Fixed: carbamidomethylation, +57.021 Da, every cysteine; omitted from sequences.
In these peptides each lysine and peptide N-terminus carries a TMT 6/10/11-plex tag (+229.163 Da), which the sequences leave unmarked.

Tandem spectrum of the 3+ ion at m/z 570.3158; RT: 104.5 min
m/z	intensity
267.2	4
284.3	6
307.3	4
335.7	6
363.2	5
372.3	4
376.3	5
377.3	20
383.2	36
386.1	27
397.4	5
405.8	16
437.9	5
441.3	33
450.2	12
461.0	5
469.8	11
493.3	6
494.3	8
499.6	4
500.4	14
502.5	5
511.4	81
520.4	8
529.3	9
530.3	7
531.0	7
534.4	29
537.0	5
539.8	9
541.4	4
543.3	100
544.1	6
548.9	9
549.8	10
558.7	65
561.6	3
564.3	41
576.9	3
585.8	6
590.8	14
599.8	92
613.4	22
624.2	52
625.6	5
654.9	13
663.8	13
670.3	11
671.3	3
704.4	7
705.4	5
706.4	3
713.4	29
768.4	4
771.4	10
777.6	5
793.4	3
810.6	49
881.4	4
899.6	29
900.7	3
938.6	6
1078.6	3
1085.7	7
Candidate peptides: {"AQALGTQWIQVQH": "99%"}
Monoisotopic mass: 1707.9259 Da
Bond coverage: 10 of 12
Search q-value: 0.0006
Taxon: Paratrimastix pyriformis
Precursor neutral mass: 1707.926 Da
Specificity: one end was not made by the enzyme
Peak annotations: y2 +QH 284.3, y3 +V 383.2, y4 +Q 511.4, y5 +I 624.2, y6 +W 810.6, y6++ 405.8, y7 +Q 938.6, y7++ 469.8, y8++ +T 520.4, y9++ +G 548.9, b3 +AQA 500.4, b4 +L 613.4, b5 +G 670.3, b6 +T 771.4, b6++ 386.1, b7 +Q 899.6, b7++ 450.2, b8 +W 1085.7, b8++ 543.3, b9++ +I 599.8, b10++ +Q 663.8, b11++ +V 713.4, b12++ +Q 777.6, y2-NH3 267.2, y4-H2O 493.3, y4-NH3 494.3, y9-H2O 1078.6, y9-H2O++ 539.8, b6-H2O++ 377.3, b7-H2O++ 441.3, b8-H2O++ 534.4, b9-H2O++ 590.8, b10-H2O++ 654.9, parent-H2O+++ 564.3, b5 iso1 671.3, b7 iso1 900.7

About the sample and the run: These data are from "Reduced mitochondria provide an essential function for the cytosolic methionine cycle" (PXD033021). Origin (species): Paratrimastix pyriformis. The sample: material: cells; tmt channels: differential centrifugation subcellular fractions (LOPIT). Peptides were generated by digestion with trypsin. Setup: Orbitrap Fusion, CID. Fragments were measured at unit resolution, so match them within 0.5 m/z.